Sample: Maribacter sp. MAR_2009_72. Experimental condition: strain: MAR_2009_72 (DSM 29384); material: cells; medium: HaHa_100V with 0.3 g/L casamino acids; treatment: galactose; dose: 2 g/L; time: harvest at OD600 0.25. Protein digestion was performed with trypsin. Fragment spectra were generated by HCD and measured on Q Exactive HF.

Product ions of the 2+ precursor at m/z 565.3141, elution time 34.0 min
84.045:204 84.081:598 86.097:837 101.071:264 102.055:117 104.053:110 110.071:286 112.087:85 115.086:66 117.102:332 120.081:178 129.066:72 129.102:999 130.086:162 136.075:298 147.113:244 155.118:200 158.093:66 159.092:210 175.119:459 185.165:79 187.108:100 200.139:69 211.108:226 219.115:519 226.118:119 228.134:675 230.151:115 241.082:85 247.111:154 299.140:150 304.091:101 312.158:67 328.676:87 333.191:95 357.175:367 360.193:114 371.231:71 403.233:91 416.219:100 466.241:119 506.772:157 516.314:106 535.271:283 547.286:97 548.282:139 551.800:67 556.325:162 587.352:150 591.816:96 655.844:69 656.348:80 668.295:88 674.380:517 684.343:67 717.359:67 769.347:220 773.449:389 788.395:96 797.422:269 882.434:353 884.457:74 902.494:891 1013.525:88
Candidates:
1. VQEVSAIVER	0.99
Theoretical neutral mass: 1128.6139 Da
Share of listed intensity explained: 42%
Backbone bonds with an ion: 7 of 9
Annotation:
ion	m/z
y1	175.119
y3	403.233
y4	516.314
y5	587.352
y6	674.380
y7	773.449
y8	902.494
b2	228.134
b3	357.175
y1-NH3	158.093
y9-NH3	1013.525
y9-H2O 2+	506.772
b2-NH3	211.108
a2	200.139
int VSAI	371.231
imm(E-H2O)	84.045
imm(L/I)	86.097
imm(Q)	101.071
imm(E)	102.055
imm(R-NH3)	112.087